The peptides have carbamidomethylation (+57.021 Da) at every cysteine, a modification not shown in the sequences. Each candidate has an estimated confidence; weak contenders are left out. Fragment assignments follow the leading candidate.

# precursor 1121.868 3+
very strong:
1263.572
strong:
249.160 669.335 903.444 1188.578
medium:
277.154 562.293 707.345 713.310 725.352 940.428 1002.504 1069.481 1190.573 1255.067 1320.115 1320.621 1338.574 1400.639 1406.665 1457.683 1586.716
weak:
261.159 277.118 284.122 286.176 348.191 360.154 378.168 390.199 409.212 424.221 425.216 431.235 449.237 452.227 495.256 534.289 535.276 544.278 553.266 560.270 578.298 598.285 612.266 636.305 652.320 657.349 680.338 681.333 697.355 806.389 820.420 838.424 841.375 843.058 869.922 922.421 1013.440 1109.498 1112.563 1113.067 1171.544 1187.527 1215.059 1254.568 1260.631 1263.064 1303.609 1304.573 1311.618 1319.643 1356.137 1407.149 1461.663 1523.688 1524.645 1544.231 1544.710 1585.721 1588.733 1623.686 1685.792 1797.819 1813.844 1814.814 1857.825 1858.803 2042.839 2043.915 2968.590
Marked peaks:
- y3, 425.216
- y5, 669.335
- y6, 806.389
- y7, 903.444
- y7^2, 452.227
- y8, 1002.504
- y10, 1188.578
- y11, 1303.609
- y11^2, 652.320
- y12, 1400.639
- y13, 1457.683
- y14, 1586.716
- y15, 1685.792
- y16, 1813.844
- y22^2, 1215.059
- y23^2, 1263.572
- y24^2, 1320.115
- y28^2, 1544.231
- b2, 277.154
- b3, 424.221
- b4, 553.266
- b6, 725.352
- b7, 838.424
- y10-NH3, 1171.544
- y18-NH3^2, 1013.440
- y23-H2O^2, 1254.568
- y23-NH3^2, 1255.067
- y24-NH3^2, 1311.618
- b5-H2O, 636.305
- b6-H2O, 707.345
- b7-H2O, 820.420
- b19-NH3, 2043.915
- b27-NH3^2, 1461.663
- a2, 249.160
- a6, 697.355
- int(IF), 261.159
- int(FE), 277.118
- int(EGP), 284.122
- int(TAL), 286.176
- int(FET-H2O), 360.154
- int(FET), 378.168
- int(IFE), 390.199
- int(PGSLEN), 598.285
- y24^2 13C, 1320.621
Ranked matches:
1. YIFETALPGSLENDQVEGPN[Deamidated]GEVPHPFSYR (confidence 99%)
PTMs: deamidation on N20
Elemental formula: C152H219N37O50
Monoisotopic mass: 3362.5732 Da
Cleavages seen: 18 of 29
Neutral mass: 3362.582 Da

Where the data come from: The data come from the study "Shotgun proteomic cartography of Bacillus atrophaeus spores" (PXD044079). Sampled organism(s): Bacillus atrophaeus ATCC 9372. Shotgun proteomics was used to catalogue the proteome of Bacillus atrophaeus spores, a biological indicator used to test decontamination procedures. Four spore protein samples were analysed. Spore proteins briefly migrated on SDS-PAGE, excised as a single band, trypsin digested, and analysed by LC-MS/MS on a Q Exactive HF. The sample: strain: ATCC 9372; material: spores; extract: SDS-PAGE single band, trypsin digest. Cleaved with trypsin. The spectra were recorded on Q Exactive HF.